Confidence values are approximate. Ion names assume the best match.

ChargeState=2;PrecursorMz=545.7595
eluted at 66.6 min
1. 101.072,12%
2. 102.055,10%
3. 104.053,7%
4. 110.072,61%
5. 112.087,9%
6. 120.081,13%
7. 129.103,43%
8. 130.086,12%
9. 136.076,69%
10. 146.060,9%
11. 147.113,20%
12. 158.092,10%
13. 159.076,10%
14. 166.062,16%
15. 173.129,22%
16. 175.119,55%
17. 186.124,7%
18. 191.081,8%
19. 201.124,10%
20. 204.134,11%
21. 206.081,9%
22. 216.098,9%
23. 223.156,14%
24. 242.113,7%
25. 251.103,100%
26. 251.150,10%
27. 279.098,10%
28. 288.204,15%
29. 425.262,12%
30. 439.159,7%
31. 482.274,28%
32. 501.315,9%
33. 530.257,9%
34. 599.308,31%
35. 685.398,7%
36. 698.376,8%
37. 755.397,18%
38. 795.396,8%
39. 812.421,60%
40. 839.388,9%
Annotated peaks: 175.119 y1, 288.204 y2, 425.262 y3, 599.308 y4, 698.376 y5, 755.397 y6, 812.421 y7, 279.098 b2, 158.092 y1-NH3, 795.396 y7-NH3, 251.103 a2, 223.156 internal HL-CO, 251.150 internal HL, 110.072 imm(H), 112.087 imm(R-NH3), 136.076 imm(Y)
Likeliest peptide: DYGGVC(+71.04)HLR
Confidence: 90%
Other contenders: none
Calculated mass: 1089.5026 Da; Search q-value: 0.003; Protein: Glutamine--tRNA ligase (glnS, Q7WGA6); Protein positions: 81-89; Taxon: Bordetella bronchiseptica; Residues whose order the peaks leave open: D1-Y2

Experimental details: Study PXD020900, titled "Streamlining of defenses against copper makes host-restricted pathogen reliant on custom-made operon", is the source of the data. The sample originates from Bordetella bronchiseptica. Sample details: material: cells; medium: Stainer-Scholte medium. Protein cleavage by trypsin. MS/MS acquired on Q Exactive.